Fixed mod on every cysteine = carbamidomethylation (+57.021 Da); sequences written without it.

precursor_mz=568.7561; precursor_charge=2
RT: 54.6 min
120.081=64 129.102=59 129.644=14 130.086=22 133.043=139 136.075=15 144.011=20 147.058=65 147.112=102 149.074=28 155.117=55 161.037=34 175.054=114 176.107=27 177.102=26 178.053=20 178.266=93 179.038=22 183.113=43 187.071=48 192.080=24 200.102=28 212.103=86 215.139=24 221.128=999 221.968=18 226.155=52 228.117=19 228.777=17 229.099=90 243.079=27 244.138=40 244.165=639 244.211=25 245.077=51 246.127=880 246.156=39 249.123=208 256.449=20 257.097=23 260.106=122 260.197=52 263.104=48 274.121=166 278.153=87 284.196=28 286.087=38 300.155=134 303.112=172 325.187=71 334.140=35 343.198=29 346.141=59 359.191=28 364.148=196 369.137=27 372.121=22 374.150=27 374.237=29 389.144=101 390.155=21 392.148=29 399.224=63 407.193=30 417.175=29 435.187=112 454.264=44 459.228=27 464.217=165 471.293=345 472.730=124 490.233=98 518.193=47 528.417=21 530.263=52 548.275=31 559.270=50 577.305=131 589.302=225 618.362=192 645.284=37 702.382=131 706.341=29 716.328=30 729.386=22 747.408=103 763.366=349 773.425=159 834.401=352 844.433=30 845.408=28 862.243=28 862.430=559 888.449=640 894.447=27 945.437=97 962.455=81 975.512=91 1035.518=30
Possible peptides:
1) [Carbamyl]-MQAGEIGEMK | 90%
Chemical formula: C45H77N13O17S2; Calculated mass: 1135.5002 Da; Backbone bonds with an ion: 9 of 9; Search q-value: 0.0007; From protein: Y-box-binding protein 3 (Ybx3, Q9JKB3); Residues: 251-260
Marked peaks: y1-H2O = 129.102, y1-NH3 = 130.086, a1 = 147.058, y1 = 147.112, b1 = 175.054, y2 = 278.153, b2-NH3 = 286.087, b2 = 303.112, b3 = 374.150, y3 = 407.193, y4 = 464.217, y9-H2O++ = 472.730, y5 = 577.305, y6 = 706.341, y7 = 763.366, y8 = 834.401, y9-NH3 = 945.437, y9 = 962.455

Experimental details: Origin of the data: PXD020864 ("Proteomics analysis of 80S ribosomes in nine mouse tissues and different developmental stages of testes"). This sample is of Mus musculus origin. Experimental condition: material: testis; time: 4 weeks postnatal; extract: 80S ribosome (monosome) proteins. Proteolytic enzyme: trypsin. Note that the data were acquired on Orbitrap Fusion Lumos with HCD fragmentation.